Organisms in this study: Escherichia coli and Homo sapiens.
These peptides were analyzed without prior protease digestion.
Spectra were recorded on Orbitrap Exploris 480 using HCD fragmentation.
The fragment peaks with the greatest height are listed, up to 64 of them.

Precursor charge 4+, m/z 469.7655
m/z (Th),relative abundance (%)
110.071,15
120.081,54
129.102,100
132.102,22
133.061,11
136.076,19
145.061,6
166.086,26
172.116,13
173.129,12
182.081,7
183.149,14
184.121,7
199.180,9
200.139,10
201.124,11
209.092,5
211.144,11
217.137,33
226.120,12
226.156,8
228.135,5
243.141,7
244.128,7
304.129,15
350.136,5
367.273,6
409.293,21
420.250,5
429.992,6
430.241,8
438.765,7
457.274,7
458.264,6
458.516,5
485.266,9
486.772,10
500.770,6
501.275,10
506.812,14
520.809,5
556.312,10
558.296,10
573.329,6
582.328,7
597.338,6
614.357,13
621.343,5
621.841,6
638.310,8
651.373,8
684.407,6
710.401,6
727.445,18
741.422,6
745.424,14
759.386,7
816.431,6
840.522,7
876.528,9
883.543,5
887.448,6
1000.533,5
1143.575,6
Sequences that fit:
  SGDKKLEEIPKYKDLL (confidence 90%)
Precursor mass error: -1.3 ppm | Intensity explained: 12% | Backbone bonds with an ion: 6 of 15
Assignments: y(1) = 132.102; immonium Y = 136.076; y(7) = 876.528; y(5) = 651.373; y(7)++ = 438.765; b(8) = 887.448; b(14)++ = 816.431; b(2) = 145.061; b(9)++ = 500.770; b(9) = 1000.533